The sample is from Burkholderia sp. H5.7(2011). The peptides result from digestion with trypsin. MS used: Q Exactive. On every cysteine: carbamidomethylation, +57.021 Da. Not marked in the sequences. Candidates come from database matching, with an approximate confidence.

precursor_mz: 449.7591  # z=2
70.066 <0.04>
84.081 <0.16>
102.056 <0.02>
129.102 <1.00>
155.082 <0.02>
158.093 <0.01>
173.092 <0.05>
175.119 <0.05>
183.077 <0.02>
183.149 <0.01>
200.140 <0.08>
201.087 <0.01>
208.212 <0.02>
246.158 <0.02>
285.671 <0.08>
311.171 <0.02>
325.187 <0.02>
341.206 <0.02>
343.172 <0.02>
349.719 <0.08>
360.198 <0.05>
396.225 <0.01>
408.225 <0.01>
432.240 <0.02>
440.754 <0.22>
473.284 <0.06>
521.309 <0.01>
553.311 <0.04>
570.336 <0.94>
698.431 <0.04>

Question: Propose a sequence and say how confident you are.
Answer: {"EAKPLNAR": "99%"}

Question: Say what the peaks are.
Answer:
imm(P): 70.07
imm(K-NH3): 84.08
a1: 102.06
y1-NH3: 158.09
a2: 173.09
y1: 175.12
b2-H2O: 183.08
AK internal: 200.14
b2: 201.09
y2: 246.16
y5 2+: 285.67
b3-H2O: 311.17
PLN internal: 325.19
y6-NH3 2+: 341.21
y3-NH3: 343.17
y6 2+: 349.72
y3: 360.20
PLNA internal: 396.23
b4-H2O: 408.23
precursor-H2O 2+: 440.75
y4: 473.28
b5-H2O: 521.31
y5-NH3: 553.31
y5: 570.34
y6: 698.43

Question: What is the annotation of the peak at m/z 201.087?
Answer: At m/z 201.087 the ion is b2, which denotes the first 2 residues (EA), charge 1+.